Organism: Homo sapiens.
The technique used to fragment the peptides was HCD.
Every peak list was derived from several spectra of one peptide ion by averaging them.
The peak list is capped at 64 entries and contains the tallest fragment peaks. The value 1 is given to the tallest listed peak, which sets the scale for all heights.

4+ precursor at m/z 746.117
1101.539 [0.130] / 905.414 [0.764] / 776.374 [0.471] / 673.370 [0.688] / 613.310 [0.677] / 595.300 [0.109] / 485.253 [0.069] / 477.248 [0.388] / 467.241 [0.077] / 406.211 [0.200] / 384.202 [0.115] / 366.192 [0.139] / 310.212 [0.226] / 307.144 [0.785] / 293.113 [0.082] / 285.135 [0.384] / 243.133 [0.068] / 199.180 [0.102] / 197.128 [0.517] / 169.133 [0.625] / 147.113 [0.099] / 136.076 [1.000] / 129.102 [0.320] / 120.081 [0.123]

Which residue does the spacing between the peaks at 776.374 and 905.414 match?
The difference is 129.040, which corresponds to glutamate (E), residue mass 129.043.

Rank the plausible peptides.
HFVTQYEPVLIESLKDM(+15.99)M(+15.99)DPVAVC(+57.02)K - 99%

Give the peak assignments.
{"120.081": "F immonium", "129.102": "y_1-H2O", "136.076": "Y immonium", "147.113": "y_1", "169.133": "internal PV-CO", "197.128": "internal PV", "243.133": "internal IE", "285.135": "b_2", "293.113": "internal YE", "307.144": "y_2", "310.212": "internal PVL", "366.192": "b_3-H2O", "384.202": "b_3", "406.211": "y_3", "467.241": "b_4-H2O", "477.248": "y_4", "485.253": "b_4", "595.300": "b_5-H2O", "613.310": "b_5", "673.370": "y_6", "776.374": "b_6", "905.414": "b_7", "1101.539": "b_9"}

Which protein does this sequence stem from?
Proactivator polypeptide-like 1 (PSAPL1, Q6NUJ1), residues 440 to 464.

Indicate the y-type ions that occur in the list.
y1, y2, y3, y4 and y6.